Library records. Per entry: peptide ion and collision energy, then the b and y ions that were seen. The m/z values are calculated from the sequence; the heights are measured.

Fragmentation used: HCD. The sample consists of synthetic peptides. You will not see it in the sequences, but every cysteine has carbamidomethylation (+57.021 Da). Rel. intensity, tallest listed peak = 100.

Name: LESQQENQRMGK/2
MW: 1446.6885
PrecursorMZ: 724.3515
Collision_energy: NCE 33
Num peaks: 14
204.134 14 y2
243.134 42 b2
335.175 14 y3
491.276 22 y4
559.772 16 y9(2+)
603.288 100 y10(2+)
619.334 7 y5
667.810 29 y11(2+)
733.377 31 y6
862.420 52 y7
990.479 42 y8
1113.528 7 b9
1118.537 13 y9
1205.569 41 y10

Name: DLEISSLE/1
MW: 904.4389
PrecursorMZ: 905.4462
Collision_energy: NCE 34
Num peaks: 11
148.060 4 y1
229.118 56 b2
261.145 11 y2
348.177 2 y3
358.161 100 b3
435.209 3 y4
471.245 19 b4
548.293 2 y5
558.277 4 b5
645.309 3 b6
758.393 1 b7

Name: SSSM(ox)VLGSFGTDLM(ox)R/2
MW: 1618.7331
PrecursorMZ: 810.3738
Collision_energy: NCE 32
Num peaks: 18
175.071 4 b2
175.119 10 y1
262.103 8 b3
322.154 4 y2
409.139 33 b4
435.238 14 y3
508.207 22 b5
550.265 5 y4
621.291 5 b6
651.313 5 y5
678.313 1 b7
708.334 27 y6
855.403 20 y7
942.435 22 y8
999.456 100 y9
1112.541 69 y10
1211.609 16 y11
1358.644 1 y12

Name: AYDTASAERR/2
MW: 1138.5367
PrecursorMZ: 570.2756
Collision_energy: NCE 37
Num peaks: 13
175.119 53 y1
235.108 23 b2
309.670 5 y5(2+)
331.220 20 y2
345.188 8 y6(2+)
350.135 14 b3
395.712 100 y7(2+)
451.182 7 b4
453.225 17 y8(2+)
534.757 19 y9(2+)
618.332 19 y5
689.369 10 y6
905.444 7 y8